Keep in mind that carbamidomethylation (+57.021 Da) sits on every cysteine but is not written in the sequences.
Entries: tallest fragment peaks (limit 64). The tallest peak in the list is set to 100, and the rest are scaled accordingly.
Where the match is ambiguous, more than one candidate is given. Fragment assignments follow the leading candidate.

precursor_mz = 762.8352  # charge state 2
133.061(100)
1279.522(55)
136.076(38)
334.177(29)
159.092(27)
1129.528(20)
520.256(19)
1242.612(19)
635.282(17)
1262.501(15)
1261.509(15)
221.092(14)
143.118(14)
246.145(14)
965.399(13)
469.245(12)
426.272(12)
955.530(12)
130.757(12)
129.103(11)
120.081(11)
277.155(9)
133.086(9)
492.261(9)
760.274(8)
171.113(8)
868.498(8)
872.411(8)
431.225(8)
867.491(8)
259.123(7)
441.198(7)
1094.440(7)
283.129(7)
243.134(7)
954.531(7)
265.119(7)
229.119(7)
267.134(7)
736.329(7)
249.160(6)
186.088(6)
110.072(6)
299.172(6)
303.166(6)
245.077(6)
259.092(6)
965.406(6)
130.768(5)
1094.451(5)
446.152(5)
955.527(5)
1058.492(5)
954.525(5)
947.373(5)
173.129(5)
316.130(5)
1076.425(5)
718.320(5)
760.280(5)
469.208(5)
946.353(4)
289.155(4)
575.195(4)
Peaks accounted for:
y1	133.061
imm Y	136.076
internal GL-CO	143.118
imm W	159.092
internal GL	171.113
internal QG	186.088
b2	221.092
y2-NH3	229.119
internal DE	245.077
y2	246.145
internal QGL	299.172
y3	303.166
b3	334.177
y4	431.225
internal DTND	446.152
a4	492.261
b4	520.256
b5	635.282
b6-H2O	718.320
b6	736.329
b8	965.399
b9-H2O	1076.425
b9	1094.440
b11-H2O	1261.509
b11-NH3	1262.501
b11	1279.522
Suggested sequence: YGLWDTNDEQGLN
Probability correct: 99%
Also possible: none
Modified residues: none
Formula: C66H93N17O25
Monoisotopic mass: 1523.6529 Da
Error: +2.0 ppm
Intensity explained: 61%
Source protein: YLP motif-containing protein 1 (YLPM1, P49750)
Residues: 1580-1592
Taxon: Homo sapiens
Neutral mass: 1523.656 Da
Residues the ladder does not order: Y1-G2, N7-D8

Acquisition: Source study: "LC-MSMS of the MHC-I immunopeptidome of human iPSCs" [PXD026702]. Taxonomy: Homo sapiens. The peptides were analyzed without enzymatic digestion. Note that the instrument was Q Exactive HF.